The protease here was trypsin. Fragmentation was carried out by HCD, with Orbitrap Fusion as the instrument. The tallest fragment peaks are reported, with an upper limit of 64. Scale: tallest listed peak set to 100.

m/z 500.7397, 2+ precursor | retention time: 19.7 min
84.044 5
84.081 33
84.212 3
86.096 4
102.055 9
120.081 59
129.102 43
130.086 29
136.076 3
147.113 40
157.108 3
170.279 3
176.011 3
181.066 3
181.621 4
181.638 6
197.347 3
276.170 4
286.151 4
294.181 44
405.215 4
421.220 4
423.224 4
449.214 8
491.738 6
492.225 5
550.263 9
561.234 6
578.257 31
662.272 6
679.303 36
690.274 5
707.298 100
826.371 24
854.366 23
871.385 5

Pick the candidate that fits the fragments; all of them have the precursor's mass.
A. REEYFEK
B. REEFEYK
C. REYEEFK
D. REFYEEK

Choice C (REYEEFK).

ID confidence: 99%
Peak annotations:
imm. E-H2O: 84.044
imm. K-NH3: 84.081
imm. E: 102.055
imm. F: 120.081
y1-H2O: 129.102
y1-NH3: 130.086
imm. Y: 136.076
y1: 147.113
y2-H2O: 276.170
b2: 286.151
y2: 294.181
y3-H2O: 405.215
a3: 421.220
y3: 423.224
b3: 449.214
precursor-H2O++: 491.738
precursor-NH3++: 492.225
a4: 550.263
b4-NH3: 561.234
b4: 578.257
a5: 679.303
b5-NH3: 690.274
b5: 707.298
a6: 826.371
b6: 854.366